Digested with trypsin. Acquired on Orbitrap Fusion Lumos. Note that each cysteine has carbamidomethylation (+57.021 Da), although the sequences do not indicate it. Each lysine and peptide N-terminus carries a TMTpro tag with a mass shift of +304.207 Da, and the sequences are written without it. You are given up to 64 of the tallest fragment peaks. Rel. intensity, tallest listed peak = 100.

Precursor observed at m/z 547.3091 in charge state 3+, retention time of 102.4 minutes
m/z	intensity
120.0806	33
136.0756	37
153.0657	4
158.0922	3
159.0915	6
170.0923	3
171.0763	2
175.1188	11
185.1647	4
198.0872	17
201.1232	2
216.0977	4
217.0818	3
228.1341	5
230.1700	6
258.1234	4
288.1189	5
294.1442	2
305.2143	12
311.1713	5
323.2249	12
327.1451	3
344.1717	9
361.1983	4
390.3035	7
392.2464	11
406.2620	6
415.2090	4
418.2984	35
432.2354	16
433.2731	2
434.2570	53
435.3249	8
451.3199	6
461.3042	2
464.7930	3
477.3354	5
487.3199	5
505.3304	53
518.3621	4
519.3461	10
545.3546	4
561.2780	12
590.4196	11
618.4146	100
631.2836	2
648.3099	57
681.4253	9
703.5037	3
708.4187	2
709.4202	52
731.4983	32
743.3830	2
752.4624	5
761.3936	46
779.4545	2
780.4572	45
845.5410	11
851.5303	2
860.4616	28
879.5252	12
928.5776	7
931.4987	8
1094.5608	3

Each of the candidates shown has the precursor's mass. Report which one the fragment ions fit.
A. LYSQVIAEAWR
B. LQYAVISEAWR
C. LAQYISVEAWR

Answer: B (LQYAVISEAWR).

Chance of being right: 0.99
Peak annotations:
Imm-Y	136.0756
y1-NH3	158.0922
Imm-W	159.0915
y1	175.1188
int IS	201.1232
int SE	217.0818
int AW	258.1234
int SEA	288.1189
cleaved tag	305.2143
y8+++	311.1713
y2-NH3	344.1717
y2	361.1983
a1	390.3035
y3-NH3	415.2090
b1	418.2984
y3	432.2354
a2	518.3621
y4	561.2780
y5-NH3	631.2836
y5	648.3099
a3	681.4253
b3	709.4202
y6-H2O	743.3830
a4	752.4624
y6	761.3936
b4	780.4572
a5	851.5303
y7	860.4616
b5	879.5252
y8	931.4987
y9	1094.5608